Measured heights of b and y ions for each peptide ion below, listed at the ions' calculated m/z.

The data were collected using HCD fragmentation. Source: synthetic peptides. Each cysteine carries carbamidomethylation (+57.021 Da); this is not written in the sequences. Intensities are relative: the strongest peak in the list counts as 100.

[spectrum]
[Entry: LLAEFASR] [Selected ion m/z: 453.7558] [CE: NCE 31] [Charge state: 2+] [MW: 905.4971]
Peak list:
1. 793.4203,17 = y7
2. 680.3362,100 = y6
3. 609.2991,20 = y5
4. 480.2565,21 = y4
5. 340.6718,1 = y6++
6. 333.1881,8 = y3
7. 305.1532,1 = y5++
8. 298.2125,4 = b3
9. 262.1510,3 = y2
10. 227.1754,29 = b2
11. 175.1190,14 = y1

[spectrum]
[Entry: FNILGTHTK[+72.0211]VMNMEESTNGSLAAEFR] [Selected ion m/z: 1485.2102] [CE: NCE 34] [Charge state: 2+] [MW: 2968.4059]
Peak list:
1. 850.4418,48 = y8
2. 593.3042,39 = y5
3. 522.2671,34 = y4
4. 375.2027,49 = b3
5. 322.1874,75 = y2
6. 262.1186,100 = b2
7. 175.1190,43 = y1

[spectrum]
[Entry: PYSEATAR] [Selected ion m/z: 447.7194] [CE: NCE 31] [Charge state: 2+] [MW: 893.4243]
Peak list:
1. 797.3788,57 = y7
2. 649.2828,1 = b6
3. 634.3155,100 = y6
4. 548.2351,1 = b5
5. 547.2834,12 = y5
6. 477.1980,1 = b4
7. 418.2408,13 = y4
8. 399.1931,1 = y7++
9. 348.1554,5 = b3
10. 347.2037,4 = y3
11. 317.6614,1 = y6++
12. 261.1234,20 = b2
13. 246.1561,1 = y2
14. 175.1190,10 = y1